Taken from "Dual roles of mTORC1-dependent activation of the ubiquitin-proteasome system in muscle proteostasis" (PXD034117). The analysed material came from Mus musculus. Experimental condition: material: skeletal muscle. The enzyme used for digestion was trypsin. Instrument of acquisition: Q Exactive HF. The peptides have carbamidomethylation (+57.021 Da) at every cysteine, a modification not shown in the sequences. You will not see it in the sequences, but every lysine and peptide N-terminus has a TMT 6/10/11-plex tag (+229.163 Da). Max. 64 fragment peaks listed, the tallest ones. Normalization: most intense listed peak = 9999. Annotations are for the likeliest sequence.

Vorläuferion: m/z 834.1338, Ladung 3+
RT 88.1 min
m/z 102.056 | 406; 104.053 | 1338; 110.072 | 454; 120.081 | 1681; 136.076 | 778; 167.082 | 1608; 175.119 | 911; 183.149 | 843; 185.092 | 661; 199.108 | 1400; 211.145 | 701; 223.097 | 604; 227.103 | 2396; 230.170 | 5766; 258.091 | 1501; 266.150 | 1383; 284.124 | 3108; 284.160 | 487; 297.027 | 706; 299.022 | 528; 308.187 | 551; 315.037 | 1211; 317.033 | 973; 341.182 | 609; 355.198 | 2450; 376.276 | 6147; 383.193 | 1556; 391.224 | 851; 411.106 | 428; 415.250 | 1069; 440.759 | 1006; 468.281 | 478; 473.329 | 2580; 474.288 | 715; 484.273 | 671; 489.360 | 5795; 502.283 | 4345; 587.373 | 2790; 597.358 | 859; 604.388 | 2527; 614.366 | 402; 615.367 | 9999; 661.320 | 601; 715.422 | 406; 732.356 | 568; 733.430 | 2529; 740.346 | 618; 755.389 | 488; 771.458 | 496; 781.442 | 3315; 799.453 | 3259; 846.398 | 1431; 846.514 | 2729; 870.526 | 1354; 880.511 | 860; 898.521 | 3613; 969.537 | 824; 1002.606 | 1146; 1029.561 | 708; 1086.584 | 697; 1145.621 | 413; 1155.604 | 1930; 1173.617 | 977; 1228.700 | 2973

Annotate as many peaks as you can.
376.276 y1 +K; 489.360 y2 +I; 604.388 y3 +D; 733.430 y4 +E; 846.514 y5 +L; 1002.606 y7 +GV; 1228.700 y9 +PE; 415.250 b2 +GQ; 502.283 b3 +S; 615.367 b4 +L; 799.453 b6 +PS; 898.521 b7 +V; 1029.561 b8 +M; 1086.584 b9 +G; 1173.617 b10 +S; 715.422 y4-H2O; 484.273 b3-H2O; 597.358 b4-H2O; 781.442 b6-H2O; 880.511 b7-H2O; 1155.604 b10-H2O; 474.288 a3; 587.373 a4; 771.458 a6; 870.526 a7; 1145.621 a10; 167.082 internal PS-H2O; 183.149 internal LP-CO; 185.092 internal PS; 199.108 internal PE-CO; 211.145 internal LP; 227.103 internal PE; 266.150 internal PSV-H2O; 284.124 internal PEG; 284.160 internal PSV; 341.182 internal GSVP; 383.193 internal VPEG; 102.056 E immonium; 104.053 M immonium; 230.170 cleaved tag

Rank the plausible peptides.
{"GQSLPSVMGSVPEGVLEDIK": "almost certain"}

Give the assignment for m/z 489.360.
m/z 489.360 is due to y2, that is, the last 2 residues (IK), charge 1+.

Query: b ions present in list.
b2, b3, b4, b6, b7, b8, b9 and b10.